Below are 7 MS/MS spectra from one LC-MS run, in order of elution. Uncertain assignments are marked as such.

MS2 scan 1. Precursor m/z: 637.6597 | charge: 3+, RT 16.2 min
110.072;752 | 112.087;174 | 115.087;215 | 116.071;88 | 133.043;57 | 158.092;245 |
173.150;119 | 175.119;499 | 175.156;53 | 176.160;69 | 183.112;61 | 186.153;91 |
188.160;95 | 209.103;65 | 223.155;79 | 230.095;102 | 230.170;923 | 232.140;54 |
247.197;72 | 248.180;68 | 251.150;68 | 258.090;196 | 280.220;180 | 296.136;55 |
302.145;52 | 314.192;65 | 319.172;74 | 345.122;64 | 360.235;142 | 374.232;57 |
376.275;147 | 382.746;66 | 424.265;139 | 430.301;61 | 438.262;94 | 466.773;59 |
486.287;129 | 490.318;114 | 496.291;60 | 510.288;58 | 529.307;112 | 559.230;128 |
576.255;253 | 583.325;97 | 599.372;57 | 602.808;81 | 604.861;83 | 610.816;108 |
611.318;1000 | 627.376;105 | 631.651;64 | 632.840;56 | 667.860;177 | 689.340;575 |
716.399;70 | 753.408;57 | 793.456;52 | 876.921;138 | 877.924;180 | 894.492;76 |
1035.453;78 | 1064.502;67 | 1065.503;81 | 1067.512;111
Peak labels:
mz,ion
175.119,y_1 +R
232.140,y_2 +G
319.172,y_3 +S
576.255,y_5 +PC[+57.0215]
689.340,y_6 +L
1035.453,y_10
374.232,b_2^2 +[+229.1629]-K[+229.1629]C[+57.0215]
438.262,b_3^2 +Q
466.773,b_4^2 +G
510.288,b_5^2 +S
611.318,b_7^2 +SD
667.860,b_8^2 +L
158.092,y_1-17
302.145,y_3-17
559.230,y_5-17
602.808,b_7-17^2
631.651,p-17^3
345.122,PC[+57.0215]S internal
112.087,imm. R-17
133.043,imm. C(cam)
230.170,whole tag
Peptide call: [+229.1629]-K[+229.1629]C[+57.0215]QGSSDLPC[+57.0215]SGR as its M+1 isotope (99%)
Chemical formula: C71[13C]8H134N22[15N]2O26S2
Neutral mass: 1909.957 Da (M+1 peak)
Order not fixed by the main ion series: K1-C2, S6-D7, P9-C10

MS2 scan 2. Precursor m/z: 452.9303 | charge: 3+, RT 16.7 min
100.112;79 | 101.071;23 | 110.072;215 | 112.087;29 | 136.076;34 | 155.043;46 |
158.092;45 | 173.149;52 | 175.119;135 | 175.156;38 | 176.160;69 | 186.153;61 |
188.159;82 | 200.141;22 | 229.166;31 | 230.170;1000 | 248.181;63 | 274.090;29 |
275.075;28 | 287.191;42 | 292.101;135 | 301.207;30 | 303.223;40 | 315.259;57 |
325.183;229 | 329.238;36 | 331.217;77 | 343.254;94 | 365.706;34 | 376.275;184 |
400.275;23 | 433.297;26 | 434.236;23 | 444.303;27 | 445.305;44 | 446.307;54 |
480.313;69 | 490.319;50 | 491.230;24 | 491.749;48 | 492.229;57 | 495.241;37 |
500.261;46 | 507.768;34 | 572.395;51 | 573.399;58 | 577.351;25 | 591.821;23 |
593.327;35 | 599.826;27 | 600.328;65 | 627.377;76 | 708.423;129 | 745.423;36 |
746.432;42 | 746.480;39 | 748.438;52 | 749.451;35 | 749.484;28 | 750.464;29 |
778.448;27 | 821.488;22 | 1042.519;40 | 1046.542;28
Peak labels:
mz,ion
376.275,y_1 +K[+229.1629]
490.319,y_2 +N
627.377,y_3 +H
507.768,y_6^2 +HLD[+21.9819]
343.254,b_1 +[+229.1629]-L
480.313,b_2 +H
365.706,b_4^2 +LD[+21.9819]
434.236,b_5^2 +H
315.259,a_1
110.072,imm. H
230.170,whole tag
Peptide call: [+229.1629]-LHLDHNK[+229.1629] with a sodium ion in place of a proton (+21.982 Da) (unlocalised) (90%)
Neutral mass: 1355.769 Da

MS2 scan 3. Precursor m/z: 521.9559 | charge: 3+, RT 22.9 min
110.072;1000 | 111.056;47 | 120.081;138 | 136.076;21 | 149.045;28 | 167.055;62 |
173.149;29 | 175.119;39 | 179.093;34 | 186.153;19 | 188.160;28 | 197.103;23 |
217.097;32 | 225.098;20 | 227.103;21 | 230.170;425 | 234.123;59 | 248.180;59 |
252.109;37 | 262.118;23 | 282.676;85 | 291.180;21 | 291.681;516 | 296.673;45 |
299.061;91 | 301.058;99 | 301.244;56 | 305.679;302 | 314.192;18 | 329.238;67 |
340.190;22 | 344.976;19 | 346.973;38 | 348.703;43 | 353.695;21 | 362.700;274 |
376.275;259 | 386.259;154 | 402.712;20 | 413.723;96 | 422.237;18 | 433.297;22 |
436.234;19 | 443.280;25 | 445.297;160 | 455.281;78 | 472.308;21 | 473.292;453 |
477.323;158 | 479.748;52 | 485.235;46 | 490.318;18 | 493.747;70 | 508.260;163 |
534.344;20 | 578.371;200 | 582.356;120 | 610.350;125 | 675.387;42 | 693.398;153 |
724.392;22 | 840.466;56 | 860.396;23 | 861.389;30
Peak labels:
mz,ion
376.275,y_1 +K[+229.1629]
477.323,y_2 +T
578.371,y_3 +T
693.398,y_4 +D
840.466,y_5 +F
329.238,b_1 +[+229.1629]-V
386.259,b_2 +G
473.292,b_3 +S
610.350,b_4 +H
305.679,b_4^2
724.392,b_5 +N
362.700,b_5^2
436.234,b_6^2 +F
493.747,b_7^2 +D
675.387,y_4-18
455.281,b_3-18
296.673,b_4-18^2
353.695,b_5-18^2
485.235,b_7-17^2
301.244,a_1
445.297,a_3
582.356,a_4
197.103,SH-28 internal
225.098,SH internal
234.123,NF-28 internal
252.109,HN internal
262.118,NF internal
110.072,imm. H
120.081,imm. F
230.170,whole tag
Peptide call: [+229.1629]-VGSHNFDTTK[+229.1629] (99%)
Chemical formula: C63[13C]8H112N16[15N]2O21
Neutral mass: 1562.846 Da
Order not fixed by the main ion series: none

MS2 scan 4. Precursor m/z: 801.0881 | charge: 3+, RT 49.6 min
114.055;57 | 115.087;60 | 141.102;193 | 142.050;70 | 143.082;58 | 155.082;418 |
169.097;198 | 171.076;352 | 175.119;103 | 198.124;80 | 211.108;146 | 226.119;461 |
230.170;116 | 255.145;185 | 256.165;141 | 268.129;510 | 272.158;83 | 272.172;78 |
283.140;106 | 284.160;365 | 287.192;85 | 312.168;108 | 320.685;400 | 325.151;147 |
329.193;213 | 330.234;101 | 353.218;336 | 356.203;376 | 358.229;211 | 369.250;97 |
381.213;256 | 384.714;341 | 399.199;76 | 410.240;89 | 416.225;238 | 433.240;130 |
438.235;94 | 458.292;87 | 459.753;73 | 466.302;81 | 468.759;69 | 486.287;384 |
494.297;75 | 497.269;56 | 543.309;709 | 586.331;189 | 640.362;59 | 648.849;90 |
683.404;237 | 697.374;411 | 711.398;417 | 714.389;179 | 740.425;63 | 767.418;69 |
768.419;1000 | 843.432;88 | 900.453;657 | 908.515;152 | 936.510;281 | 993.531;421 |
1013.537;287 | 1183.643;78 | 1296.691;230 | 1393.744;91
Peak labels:
mz,ion
175.119,y_1 +R
329.193,y_3 +PG
767.418,y_8
287.192,b_1 +[+229.1629]-G
312.168,y_3-17
230.170,whole tag
768.419,y_8 13C
Peptide call: [+229.1629]-GEPGPDGPPGRTGPMGARGPPGR as its M+2 isotope (40%); or [+229.1629]-QQFRK[+229.1629]FC[+57.0215]YQETPGPR as its M+1 isotope (10%)
Neutral mass: 2400.242 Da (M+2 peak)

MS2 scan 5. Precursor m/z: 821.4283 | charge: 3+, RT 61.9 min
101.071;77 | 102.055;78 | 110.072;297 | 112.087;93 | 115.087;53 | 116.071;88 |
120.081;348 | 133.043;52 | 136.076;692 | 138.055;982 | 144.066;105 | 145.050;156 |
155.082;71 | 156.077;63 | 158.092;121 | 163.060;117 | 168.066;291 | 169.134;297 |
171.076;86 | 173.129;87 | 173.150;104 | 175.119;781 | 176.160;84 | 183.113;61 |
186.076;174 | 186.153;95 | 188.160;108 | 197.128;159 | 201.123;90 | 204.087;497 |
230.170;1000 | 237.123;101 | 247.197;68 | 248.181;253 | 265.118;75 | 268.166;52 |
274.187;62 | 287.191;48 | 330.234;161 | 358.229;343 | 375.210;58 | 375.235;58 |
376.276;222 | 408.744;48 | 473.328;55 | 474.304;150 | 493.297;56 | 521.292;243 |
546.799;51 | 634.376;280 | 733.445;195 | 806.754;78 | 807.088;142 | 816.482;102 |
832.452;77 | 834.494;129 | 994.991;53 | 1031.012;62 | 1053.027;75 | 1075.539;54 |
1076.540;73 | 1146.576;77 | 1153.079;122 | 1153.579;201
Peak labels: nothing assigned
Peptide call: no reliable match
Neutral mass: 2461.263 Da

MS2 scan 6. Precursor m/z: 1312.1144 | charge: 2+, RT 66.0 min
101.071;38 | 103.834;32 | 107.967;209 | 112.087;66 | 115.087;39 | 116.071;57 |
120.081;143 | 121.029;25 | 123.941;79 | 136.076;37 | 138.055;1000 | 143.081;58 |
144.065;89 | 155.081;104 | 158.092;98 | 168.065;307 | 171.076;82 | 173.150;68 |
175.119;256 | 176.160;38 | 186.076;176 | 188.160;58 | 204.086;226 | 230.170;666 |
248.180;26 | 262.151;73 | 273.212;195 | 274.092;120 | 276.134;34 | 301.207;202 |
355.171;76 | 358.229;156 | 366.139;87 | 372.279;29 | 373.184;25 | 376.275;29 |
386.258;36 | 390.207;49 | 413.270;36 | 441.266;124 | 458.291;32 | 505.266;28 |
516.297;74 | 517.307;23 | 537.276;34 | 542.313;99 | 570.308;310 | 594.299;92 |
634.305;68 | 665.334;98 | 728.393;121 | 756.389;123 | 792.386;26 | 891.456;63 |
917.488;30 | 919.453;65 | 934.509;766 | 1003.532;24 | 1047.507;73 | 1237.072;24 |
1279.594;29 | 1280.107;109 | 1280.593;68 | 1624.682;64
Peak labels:
mz,ion
175.119,y_1 +R
262.151,y_2 +S
390.207,y_3 +Q
537.276,y_4 +F
594.299,y_5 +G
665.334,y_6 +A
934.509,y_9 +GLV
301.207,b_1 +[+229.1629]-A
358.229,b_2 +G
505.266,b_3 +M[+15.9949]
634.305,b_4 +E
158.092,y_1-17
373.184,y_3-17
917.488,y_9-17
441.266,b_3-64
570.308,b_4-64
756.389,b_5-64
919.453,b_6-64
1047.507,b_7-64
273.212,a_1
276.134,AGF internal
101.071,imm. Q
112.087,imm. R-17
120.081,imm. F
136.076,imm. Y
230.170,whole tag
Peptide call: [+229.1629]-AGM[+15.9949]EWYQTC[+57.0215]SNNGLVAGFQSR as its M+2 isotope (55%); or [+229.1629]-AGM[+15.9949]EWYQTC[+57.0215]SNN[+0.9840]GLVAGFQSR as its M+1 isotope (45%)
Neutral mass: 2622.214 Da (M+2 peak)

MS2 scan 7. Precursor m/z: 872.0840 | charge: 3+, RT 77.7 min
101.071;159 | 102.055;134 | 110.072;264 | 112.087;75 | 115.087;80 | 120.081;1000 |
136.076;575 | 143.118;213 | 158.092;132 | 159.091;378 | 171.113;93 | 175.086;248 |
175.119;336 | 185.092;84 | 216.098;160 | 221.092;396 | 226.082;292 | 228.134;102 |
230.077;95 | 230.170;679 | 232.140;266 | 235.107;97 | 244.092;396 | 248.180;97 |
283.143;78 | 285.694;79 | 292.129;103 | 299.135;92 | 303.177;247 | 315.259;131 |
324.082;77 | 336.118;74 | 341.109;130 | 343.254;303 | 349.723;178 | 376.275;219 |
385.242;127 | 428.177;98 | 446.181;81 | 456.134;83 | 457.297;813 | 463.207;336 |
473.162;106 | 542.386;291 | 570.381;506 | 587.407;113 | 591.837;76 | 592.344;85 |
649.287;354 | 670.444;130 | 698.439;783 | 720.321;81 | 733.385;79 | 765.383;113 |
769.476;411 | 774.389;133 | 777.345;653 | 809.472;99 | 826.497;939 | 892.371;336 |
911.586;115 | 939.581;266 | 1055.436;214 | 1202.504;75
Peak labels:
mz,ion
175.119,y_1 +R
232.140,y_2 +G
303.177,y_3 +A
463.207,y_4 +C[+57.0215]
649.287,y_5 +W
720.321,y_6 +A
777.345,y_7 +G
892.371,y_8 +D
1055.436,y_9 +Y
1202.504,y_10 +F
343.254,b_1 +[+229.1629]-L
457.297,b_2 +N
570.381,b_3 +I
698.439,b_4 +Q
769.476,b_5 +A
826.497,b_6 +G
939.581,b_7 +I
158.092,y_1-17
446.181,y_4-17
809.472,b_6-17
315.259,a_1
542.386,a_3
670.444,a_4
911.586,a_7
143.118,GI-28 internal
171.113,GI internal
216.098,NE-28 internal
226.082,NE-18 internal
228.134,NI internal
230.077,ND internal
244.092,NE internal
336.118,YDG internal
473.162,NEND internal
101.071,imm. Q
102.055,imm. E
112.087,imm. R-17
120.081,imm. F
136.076,imm. Y
159.091,imm. W
230.170,whole tag
Peptide call: [+229.1629]-LNIQAGINENDFYDGAWC[+57.0215]AGR as its M+1 isotope (98%)
Chemical formula: C111[13C]4H170N31[15N]O36S
Neutral mass: 2613.230 Da (M+1 peak)
Order not fixed by the main ion series: N8-D11

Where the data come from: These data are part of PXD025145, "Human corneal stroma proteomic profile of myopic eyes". Taxon: Homo sapiens. Proteins were cut into peptides with trypsin. Spectra were acquired by HCD fragmentation; the instrument was Q Exactive.